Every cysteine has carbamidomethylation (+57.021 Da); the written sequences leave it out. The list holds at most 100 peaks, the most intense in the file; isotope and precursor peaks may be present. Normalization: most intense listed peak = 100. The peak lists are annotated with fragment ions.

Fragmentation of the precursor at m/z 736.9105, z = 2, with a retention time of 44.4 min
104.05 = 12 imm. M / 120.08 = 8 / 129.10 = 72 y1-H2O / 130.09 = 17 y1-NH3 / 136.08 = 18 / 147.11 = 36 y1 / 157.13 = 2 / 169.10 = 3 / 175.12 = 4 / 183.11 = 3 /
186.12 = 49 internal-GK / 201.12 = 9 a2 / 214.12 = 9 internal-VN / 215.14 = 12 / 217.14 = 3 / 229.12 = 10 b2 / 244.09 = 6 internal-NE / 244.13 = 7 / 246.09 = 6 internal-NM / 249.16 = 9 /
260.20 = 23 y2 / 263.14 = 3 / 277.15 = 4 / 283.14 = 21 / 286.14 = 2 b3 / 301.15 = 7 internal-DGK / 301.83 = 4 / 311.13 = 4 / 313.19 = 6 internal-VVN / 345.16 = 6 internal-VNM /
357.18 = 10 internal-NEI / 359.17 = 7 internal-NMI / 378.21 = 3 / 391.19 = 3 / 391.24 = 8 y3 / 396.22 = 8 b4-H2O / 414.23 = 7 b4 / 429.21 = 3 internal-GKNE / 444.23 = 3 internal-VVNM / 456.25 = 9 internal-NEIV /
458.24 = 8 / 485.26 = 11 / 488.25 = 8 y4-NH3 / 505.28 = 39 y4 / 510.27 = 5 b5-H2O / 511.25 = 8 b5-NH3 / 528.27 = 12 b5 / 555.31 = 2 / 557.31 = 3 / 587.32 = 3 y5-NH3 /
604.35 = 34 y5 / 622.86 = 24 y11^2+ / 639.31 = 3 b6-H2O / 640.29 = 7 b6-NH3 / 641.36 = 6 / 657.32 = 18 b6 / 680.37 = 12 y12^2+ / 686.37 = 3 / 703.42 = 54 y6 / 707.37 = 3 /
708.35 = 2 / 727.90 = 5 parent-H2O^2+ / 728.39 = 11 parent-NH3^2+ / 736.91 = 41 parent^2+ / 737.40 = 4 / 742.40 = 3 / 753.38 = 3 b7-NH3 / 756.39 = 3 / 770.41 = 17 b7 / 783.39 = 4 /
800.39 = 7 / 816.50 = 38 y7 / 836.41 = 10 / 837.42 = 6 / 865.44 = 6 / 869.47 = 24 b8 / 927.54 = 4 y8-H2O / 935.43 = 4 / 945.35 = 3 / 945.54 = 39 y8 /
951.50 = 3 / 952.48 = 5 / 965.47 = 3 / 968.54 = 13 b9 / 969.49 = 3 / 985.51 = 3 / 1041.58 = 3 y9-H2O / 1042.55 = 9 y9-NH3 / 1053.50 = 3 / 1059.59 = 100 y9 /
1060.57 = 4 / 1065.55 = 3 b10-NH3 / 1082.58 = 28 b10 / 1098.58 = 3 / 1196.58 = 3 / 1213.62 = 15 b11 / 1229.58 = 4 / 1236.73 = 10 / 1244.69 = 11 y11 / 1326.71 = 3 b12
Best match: LDGKNEIVVNMIK
Conf.: very strong
Mods: none; Protein: Fatty acid synthase subunit beta (SMACR_00840, A0A8S8ZKQ6); Residues: 1236-1248; Organism: Sordaria macrospora; Stretches of unproven order: none

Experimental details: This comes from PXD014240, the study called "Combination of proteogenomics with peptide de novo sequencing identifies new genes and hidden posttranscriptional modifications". The sample analysed here came from Sordaria macrospora. The sample: strain: R19027 (wild type); genotype: wild type; genome: PRJNA391581; material: mycelium; time: 7 days; medium: BMM liquid medium; method: trypsin digestion, pH 8. The enzyme used for digestion was trypsin.